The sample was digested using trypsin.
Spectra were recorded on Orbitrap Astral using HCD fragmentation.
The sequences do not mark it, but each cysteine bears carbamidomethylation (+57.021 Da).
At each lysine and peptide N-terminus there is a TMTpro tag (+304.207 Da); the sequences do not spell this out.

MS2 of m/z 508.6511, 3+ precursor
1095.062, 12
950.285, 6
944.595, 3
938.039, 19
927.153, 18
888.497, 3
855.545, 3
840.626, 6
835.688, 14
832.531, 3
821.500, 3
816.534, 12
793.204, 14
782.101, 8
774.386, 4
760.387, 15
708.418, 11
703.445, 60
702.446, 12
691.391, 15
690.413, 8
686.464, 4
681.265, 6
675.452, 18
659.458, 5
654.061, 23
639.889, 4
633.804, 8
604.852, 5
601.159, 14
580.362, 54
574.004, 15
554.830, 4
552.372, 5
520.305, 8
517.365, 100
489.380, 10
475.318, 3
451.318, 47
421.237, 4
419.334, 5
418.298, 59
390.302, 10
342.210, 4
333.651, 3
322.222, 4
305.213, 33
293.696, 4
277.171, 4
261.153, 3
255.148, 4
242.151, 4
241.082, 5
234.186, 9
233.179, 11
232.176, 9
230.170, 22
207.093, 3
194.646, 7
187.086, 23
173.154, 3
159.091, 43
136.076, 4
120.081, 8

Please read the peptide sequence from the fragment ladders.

The 3+ precursor at m/z 508.6511 corresponds to a neutral mass of 1522.931 Da.

From the C-terminus, the y series, with water plus one proton (19.018) as its origin:
y1 451.318: +432.300 = K(+304.21)
y2 580.362: +129.044 = E
y3 708.418: +128.056 = Q
y4 821.500: +113.082 = L/I
From the last y ion to the whole peptide (MH+): 702.44 = a gap (residues unknown)

With a proton (1.007) as the starting point, the b ladder from the N-terminus reads:
b1 418.298: +417.291 = L/I with the terminal +304.21
b2 517.365: +99.067 = V
b3 703.445: +186.080 = W
b4 816.534: +113.089 = L/I
b5 944.595: +128.061 = Q
Spacing between the final b ion and MH+ minus water: 561.33 = tentatively E + K(+304.21), order unknown

We match the spectrum to IVWLQEK, calculated mass 1522.937 Da. The ladders do not distinguish L from I.

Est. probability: 99%
Labelled peaks:
- y1, 451.32
- y2, 580.36
- y3, 708.42
- y4, 821.50
- b1, 418.30
- b2, 517.37
- b3, 703.45
- b4, 816.53
- b5, 944.60
- y3-H2O, 690.41
- y3-NH3, 691.39
- a1, 390.30
- a3, 675.45
- internal-LQ, 242.15
- W immonium, 159.09
- tag ion, 305.21